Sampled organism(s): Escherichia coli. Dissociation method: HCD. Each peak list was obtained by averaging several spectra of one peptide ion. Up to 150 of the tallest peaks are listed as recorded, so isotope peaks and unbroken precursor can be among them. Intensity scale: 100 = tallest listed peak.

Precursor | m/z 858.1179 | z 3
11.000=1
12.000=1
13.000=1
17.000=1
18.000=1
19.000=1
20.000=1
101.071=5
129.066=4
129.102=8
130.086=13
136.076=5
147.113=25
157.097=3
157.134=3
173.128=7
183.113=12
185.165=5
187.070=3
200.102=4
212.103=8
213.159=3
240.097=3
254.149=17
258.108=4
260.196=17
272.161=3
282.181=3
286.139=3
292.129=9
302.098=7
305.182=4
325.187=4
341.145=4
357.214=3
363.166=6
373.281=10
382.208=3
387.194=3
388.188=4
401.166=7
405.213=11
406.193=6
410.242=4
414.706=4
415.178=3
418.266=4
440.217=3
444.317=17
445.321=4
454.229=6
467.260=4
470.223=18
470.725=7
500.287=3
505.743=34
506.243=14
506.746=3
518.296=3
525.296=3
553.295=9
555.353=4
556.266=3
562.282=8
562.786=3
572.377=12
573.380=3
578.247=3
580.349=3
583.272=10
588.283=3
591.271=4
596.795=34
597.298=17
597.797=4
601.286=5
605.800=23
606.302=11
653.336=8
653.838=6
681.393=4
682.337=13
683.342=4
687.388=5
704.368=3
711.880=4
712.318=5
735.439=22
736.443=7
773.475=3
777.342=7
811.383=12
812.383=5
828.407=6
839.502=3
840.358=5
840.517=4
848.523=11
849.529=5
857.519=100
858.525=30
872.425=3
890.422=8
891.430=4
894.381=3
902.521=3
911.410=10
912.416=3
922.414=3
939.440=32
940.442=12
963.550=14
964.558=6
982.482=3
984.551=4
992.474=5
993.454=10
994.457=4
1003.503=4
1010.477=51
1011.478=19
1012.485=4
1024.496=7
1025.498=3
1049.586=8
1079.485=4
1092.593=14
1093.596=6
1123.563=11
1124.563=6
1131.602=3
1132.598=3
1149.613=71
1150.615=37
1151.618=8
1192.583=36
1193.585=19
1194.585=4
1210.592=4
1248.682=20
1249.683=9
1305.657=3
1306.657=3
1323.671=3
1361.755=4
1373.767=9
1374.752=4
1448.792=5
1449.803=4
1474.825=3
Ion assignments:
y1	147.11
y2	260.20
y3	373.28
y4	444.32
y5	572.38
y6	735.44
y7	848.52
y8	963.55
y9	1092.59
y10	1149.61
y11	1248.68
y12	1361.76
y12 2+	681.39
y13	1448.79
b4	440.22
b5	553.30
b6	682.34
b7	811.38
y1-H2O	129.10
y1-NH3	130.09
y5-NH3	555.35
y10-H2O	1131.60
b8-H2O	922.41
b9-H2O	993.45
a5	525.30
int. AIS-H2O	254.15
int. AIS	272.16
int. VGE	286.14
int. GED	302.10
int. PEN	341.15
int. SLVG	357.21
int. YQA	363.17
int. VGED	401.17
int. LYQ	405.21
int. GEDL	415.18
int. PENL	454.23
int. PENLE	583.27
int. PENLEE	712.32
imm Q	101.07
imm Y	136.08
y4 iso1	445.32
y5 iso1	573.38
b6 iso1	683.34
y6 iso1	736.44
b7 iso1	812.38
y7 iso1	849.53
y8 iso1	964.56
b9-H2O iso1	994.46
y9 iso1	1093.60
y10-H2O iso1	1132.60
y10 iso1	1150.62
y10 iso2	1151.62
y11 iso1	1249.68
y13 iso1	1449.80
Match: VPENLEEQ[+0.9840]AISLVGEDLYQALIK
Probability: 0.98
Runners-up: -
Modifications: deamidation on Q8
Calculated monoisotopic mass: 2571.3320 Da
Intensity explained: 40%
From protein: UDP-galactopyranose mutase (glf, P37747)
Taxon: Escherichia coli
Order not fixed by the main ion series: V1-N4, Q8-I10